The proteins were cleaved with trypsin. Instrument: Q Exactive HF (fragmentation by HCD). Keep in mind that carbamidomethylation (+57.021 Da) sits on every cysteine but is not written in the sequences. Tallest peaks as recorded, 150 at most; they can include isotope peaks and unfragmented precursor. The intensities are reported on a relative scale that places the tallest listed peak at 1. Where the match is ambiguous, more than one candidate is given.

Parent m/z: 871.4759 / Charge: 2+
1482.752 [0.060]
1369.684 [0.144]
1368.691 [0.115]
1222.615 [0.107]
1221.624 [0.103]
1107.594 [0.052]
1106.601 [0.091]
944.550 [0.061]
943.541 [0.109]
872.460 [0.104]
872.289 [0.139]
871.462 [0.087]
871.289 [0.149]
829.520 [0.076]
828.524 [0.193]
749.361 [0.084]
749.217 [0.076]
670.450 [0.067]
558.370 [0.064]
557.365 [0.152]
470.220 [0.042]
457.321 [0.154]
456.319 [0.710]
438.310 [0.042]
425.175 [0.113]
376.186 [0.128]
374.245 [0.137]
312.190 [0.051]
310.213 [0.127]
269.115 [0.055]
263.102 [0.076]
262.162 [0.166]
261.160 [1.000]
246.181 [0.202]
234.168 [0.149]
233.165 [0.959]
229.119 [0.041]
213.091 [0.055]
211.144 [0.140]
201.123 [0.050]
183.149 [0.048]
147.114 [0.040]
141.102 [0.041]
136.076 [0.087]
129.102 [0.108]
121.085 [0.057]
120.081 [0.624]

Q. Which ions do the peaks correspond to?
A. 147.114 is y1 +K; 246.181 is y2 +V; 456.319 is y4 +PI; 557.365 is y5 +T; 670.450 is y6 +L; 828.524 is y8 +GT; 943.541 is y9 +D; 1106.601 is y10 +Y; 1221.624 is y11 +D; 1368.691 is y12 +F; 261.160 is b2 +LF; 374.245 is b3 +L; 129.102 is y1-H2O; 438.310 is y4-H2O; 233.165 is a2; 183.149 is internal-PI-CO; 211.144 is internal-PI; 263.102 is internal-FD; 310.213 is internal-PIV; 312.190 is internal-LTP; 376.186 is internal-LFD; 120.081 is imm. F; 136.076 is imm. Y; 121.085 is imm. F M+1; 234.168 is a2 M+1; 262.162 is b2 M+1; 457.321 is y4 M+1; 558.370 is y5 M+1; 829.520 is y8 M+1; 944.550 is y9 M+1; 1369.684 is y12 M+1

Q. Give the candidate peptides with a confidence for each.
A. LFLFDYDGTLTPIVK (prob. 0.99)

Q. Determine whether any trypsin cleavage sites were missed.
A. None present.